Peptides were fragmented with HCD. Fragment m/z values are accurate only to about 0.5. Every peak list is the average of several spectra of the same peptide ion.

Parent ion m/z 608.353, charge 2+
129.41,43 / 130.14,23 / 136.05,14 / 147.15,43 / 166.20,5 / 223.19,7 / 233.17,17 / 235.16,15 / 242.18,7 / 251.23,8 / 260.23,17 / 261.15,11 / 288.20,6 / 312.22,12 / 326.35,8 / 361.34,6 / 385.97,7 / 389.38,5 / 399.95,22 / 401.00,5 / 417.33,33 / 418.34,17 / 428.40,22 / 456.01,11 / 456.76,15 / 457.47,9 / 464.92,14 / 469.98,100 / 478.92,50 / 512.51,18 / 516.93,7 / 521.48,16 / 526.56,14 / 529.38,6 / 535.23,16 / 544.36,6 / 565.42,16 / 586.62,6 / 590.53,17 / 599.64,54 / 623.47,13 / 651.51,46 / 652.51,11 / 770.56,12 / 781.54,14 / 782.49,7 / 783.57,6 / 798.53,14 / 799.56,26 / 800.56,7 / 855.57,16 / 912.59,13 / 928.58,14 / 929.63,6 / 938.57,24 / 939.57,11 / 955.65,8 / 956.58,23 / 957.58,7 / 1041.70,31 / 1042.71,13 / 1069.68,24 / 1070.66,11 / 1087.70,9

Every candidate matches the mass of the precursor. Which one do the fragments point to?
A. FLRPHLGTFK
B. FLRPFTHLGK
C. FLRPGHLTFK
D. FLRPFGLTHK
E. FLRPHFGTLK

E. Number of matched b and y ions: 11 for A, 8 for B, 8 for C, 8 for D and 19 for E.

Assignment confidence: firm
Fragment matches: y1-NH3 = 130.14; y1 = 147.15; a2 = 233.17; y2-H2O = 242.18; y2 = 260.23; b5++ = 326.35; y3 = 361.34; a3 = 389.38; b6++ = 399.95; b3 = 417.33; y4 = 418.34; b7++ = 428.40; y5 = 565.42; parent-H2O++ = 599.64; a5 = 623.47; b5 = 651.51; b5 isotope = 652.51; a6 = 770.56; y7-H2O or b6-NH3 = 781.54; b6 = 798.53; y7 = 799.56; y7 isotope = 800.56; b7 = 855.57; a8 = 928.58; b8-H2O or y8-NH3 = 938.57; y8 = 955.65; b8 = 956.58; b8 isotope = 957.58; a9 = 1041.70; b9 = 1069.68; b9 isotope = 1070.66